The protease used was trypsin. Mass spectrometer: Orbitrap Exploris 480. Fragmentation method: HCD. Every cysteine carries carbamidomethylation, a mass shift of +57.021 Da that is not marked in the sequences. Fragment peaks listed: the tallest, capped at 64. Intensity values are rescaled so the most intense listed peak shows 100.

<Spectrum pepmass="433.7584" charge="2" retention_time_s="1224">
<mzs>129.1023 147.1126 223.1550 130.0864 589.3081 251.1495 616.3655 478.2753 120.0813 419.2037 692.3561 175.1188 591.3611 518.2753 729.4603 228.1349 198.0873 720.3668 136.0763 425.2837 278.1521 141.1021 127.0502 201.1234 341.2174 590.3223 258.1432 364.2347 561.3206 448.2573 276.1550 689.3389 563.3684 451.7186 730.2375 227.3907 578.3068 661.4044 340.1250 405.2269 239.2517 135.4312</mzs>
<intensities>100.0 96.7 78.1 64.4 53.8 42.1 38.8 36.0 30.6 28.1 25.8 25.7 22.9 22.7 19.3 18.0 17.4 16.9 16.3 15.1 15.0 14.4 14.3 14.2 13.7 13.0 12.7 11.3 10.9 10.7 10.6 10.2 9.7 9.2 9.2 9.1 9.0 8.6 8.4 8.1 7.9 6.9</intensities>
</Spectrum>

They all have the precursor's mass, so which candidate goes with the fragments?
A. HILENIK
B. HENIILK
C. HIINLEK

C. The matched b and y ions number 5 for A, 2 for B and 7 for C.

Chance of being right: 99%
Ion assignments: y1-H2O 129.1023, y1 147.1126, a2 223.1550, y1-NH3 130.0864, b2 251.1495, y5 616.3655, b4 478.2753, b5 591.3611, internal IN 228.1349, internal IIN 341.2174, y2-H2O 258.1432, b3 364.2347, y2 276.1550, a5 563.3684